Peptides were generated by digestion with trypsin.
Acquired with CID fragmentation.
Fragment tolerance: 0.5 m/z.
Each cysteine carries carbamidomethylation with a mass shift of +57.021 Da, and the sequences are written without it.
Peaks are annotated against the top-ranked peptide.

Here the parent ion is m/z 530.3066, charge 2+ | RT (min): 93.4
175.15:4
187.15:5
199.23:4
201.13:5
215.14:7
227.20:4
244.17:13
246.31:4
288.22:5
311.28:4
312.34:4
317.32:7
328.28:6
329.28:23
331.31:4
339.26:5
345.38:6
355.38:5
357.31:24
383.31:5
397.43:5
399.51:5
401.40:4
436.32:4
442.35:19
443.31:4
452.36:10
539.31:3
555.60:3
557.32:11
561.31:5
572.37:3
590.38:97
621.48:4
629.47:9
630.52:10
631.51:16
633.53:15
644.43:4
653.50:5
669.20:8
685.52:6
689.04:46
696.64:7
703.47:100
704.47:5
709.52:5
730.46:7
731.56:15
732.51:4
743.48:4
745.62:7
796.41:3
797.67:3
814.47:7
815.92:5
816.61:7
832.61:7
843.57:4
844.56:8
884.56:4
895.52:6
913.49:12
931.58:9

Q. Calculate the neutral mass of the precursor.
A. Subtract 1.00728 from the m/z and multiply the result by 2: 1058.599 Da.

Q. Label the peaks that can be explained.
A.
244.17,b3
246.31,y2
317.32,y3
329.28,a4
339.26,b4-H2O
357.31,b4
442.35,a5
452.36,b5-H2O
539.31,b6-H2O
557.32,b6
572.37,y6-H2O
590.38,y6
644.43,b7
685.52,y7-H2O
703.47,y7
704.47,y7+i
743.48,b8
796.41,b9-H2O
814.47,b9
816.61,y8
895.52,b10-H2O
913.49,b10
931.58,y9

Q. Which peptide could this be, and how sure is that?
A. GADILSSVAVK
Estimated probability: 99%

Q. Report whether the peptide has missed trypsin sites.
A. None present.

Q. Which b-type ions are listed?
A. b3, b4, b6, b7, b8, b9 and b10.

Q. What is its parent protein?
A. LPS export ABC transporter periplasmic protein LptC (B9G79_14310, A0A1Z3NB48, Bdellovibrio bacteriovorus), residues 259 to 269.